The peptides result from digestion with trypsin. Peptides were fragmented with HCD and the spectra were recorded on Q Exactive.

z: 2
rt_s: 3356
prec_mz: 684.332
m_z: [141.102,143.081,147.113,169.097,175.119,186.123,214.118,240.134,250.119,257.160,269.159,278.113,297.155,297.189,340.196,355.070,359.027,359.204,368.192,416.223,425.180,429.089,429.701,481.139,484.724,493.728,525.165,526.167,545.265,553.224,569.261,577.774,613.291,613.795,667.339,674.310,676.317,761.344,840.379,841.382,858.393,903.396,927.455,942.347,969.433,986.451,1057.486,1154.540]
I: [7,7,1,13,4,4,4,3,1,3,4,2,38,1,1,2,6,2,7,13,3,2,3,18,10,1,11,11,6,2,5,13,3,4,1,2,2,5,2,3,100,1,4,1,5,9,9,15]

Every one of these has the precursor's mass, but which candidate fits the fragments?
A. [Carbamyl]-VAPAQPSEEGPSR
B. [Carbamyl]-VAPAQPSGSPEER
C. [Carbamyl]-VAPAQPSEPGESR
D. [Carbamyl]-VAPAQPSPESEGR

A; [Carbamyl]-VAPAQPSEEGPSR. Matching b and y ions: 16 for A, 13 for B, 14 for C and 13 for D.

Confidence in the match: 85%
Fragment ions:
175.119: y1
359.204: y3
416.223: y4
545.265: y5
674.310: y6
761.344: y7
858.393: y8
429.701: y8^2+
986.451: y9
493.728: y9^2+
1057.486: y10
1154.540: y11
577.774: y11^2+
613.291: y12^2+
143.081: b1
214.118: b2
840.379: y8-H2O
969.433: y9-NH3
484.724: y9-H2O^2+
569.261: y11-NH3^2+
186.123: a2
141.102: internal AP-CO
169.097: internal AP
240.134: internal APA
297.155: internal PAQ
368.192: internal APAQ
613.795: y12^2+ isotope